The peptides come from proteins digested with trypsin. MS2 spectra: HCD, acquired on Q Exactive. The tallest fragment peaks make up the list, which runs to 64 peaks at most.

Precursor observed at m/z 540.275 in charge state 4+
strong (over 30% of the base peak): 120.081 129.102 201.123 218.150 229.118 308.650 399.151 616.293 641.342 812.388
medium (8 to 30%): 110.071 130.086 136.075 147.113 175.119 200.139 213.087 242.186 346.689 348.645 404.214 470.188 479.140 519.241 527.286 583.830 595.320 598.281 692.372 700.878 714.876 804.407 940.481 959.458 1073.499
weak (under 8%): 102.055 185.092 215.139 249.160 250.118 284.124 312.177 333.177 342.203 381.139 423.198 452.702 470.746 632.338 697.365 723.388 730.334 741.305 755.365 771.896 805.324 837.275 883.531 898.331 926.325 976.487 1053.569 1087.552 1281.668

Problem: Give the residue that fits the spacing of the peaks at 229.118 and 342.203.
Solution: The peaks are 113.085 apart, matching leucine or isoleucine (L/I) with residue mass 113.084.

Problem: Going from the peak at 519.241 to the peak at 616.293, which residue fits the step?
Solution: The gap comes to 97.052. The residue that fits is proline (P), residue mass 97.053.

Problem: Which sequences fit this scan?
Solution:
1. VELKGTVRPAN[+0.9840]DFNPDADAK [high, 95%]

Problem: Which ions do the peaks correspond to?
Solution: 147.113 (y1), 218.150 (y2), 333.177 (y3), 404.214 (y4), 519.241 (y5), 616.293 (y6), 308.650 (y6(2+)), 730.334 (y7), 229.118 (b2), 342.203 (b3), 883.531 (b8), 583.830 (b11(2+)), 1281.668 (b12), 641.342 (b12(2+)), 714.876 (b13(2+)), 771.896 (b14(2+)), 129.102 (y1-18), 130.086 (y1-17), 200.139 (y2-18), 598.281 (y6-18), 632.338 (b12-18(2+)), 201.123 (a2), 185.092 (int PD-28), 213.087 (int PD), 242.186 (int LK), 284.124 (int PAN[+0.9840]), 399.151 (int PAN[+0.9840]D), 470.188 (int PDADA), 102.055 (imm E), 120.081 (imm F)

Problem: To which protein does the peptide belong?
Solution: Annexin A6 (ANXA6, P08133), residues 351 to 370.

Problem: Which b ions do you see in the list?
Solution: b2, b3, b8, b11, b12, b13 and b14.

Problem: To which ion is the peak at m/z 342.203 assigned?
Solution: You are looking at b3 at m/z 342.203, which corresponds to the first 3 residues (VEL), charge 1+.

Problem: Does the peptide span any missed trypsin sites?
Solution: 1, namely after K4.